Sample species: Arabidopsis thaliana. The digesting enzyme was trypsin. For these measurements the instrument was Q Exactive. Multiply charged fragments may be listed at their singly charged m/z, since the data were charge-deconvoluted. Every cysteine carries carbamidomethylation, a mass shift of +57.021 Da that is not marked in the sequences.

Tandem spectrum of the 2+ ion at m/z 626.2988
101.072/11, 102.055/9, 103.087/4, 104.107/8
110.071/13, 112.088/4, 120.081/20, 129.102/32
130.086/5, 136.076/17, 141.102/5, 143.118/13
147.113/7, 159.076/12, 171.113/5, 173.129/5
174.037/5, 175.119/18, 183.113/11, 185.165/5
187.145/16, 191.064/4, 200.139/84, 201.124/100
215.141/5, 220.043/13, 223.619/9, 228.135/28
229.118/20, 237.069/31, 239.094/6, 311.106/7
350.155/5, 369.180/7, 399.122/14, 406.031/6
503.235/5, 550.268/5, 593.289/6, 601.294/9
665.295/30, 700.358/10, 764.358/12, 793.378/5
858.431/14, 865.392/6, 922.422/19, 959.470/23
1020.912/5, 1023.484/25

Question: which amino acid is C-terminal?
Arginine [R].

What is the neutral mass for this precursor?
1250.583 Da, i.e. (m/z − 1.00728) × 2.

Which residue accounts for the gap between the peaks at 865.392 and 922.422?
Here the gap is 57.030, a match for glycine (G) with its residue mass of 57.021.

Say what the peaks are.
y1 +R 175.12
y4 +EVM(ox) 550.27
y5 +D 665.30
y6 +V 764.36
y7 +T 865.39
y8 +G 922.42
y9 +T 1023.48
b2 +DI 229.12
y5-CH4SO 601.29
y6-CH4SO 700.36
y8-CH4SO 858.43
y9-H2O²⁺ 503.24
b4-H2O 369.18
a2 201.12
imm(E) 102.06
imm(R-NH3) 112.09

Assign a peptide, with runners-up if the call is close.
DITGTVDEVM(ox)R
Certainty: firm, 99%
Other candidates: none close